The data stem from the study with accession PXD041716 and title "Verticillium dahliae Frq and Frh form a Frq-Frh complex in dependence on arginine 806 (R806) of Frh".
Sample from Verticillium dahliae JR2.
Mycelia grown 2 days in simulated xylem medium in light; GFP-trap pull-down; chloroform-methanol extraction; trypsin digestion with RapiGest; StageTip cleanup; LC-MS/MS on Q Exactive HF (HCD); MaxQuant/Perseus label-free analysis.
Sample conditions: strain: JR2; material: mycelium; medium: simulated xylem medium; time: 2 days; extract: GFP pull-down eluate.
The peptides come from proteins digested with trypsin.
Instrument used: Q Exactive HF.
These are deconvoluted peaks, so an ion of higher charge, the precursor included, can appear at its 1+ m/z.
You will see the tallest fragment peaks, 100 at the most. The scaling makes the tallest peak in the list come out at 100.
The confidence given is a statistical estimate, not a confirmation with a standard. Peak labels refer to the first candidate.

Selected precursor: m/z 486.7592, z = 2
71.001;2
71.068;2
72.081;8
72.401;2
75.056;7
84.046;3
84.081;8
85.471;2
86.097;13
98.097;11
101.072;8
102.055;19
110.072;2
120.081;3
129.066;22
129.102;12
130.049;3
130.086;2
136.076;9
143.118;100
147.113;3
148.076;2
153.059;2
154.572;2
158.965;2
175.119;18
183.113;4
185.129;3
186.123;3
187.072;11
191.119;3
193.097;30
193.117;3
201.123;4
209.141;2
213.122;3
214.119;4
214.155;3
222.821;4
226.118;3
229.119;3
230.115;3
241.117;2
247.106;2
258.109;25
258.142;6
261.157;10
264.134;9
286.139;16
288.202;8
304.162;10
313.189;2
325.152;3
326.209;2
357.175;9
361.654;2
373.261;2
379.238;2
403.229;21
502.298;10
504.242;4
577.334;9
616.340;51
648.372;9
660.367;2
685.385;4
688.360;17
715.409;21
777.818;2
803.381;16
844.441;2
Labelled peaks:
- 175.119: y1 +R
- 304.162: y2 +E
- 403.229: y3 +V
- 502.298: y4 +V
- 616.340: y5 +N
- 715.409: y6 +V
- 129.066: b2 +AG
- 258.109: b3 +E
- 357.175: b4 +V
- 101.072: a2
- 230.115: a3
- 286.139: int GEV
- 313.189: int VNV
- 72.081: immonium V
- 84.046: immonium E-H2O
- 102.055: immonium E
Rank 1: AGEVNVVER, 99%
Chemical formula: C40H69N13O15
Theoretical neutral mass: 971.5036 Da
Error: +0.2 ppm
Explained intensity: 39%
Cleavages seen: 7 of 8
Order not shown by the fragments: A1-G2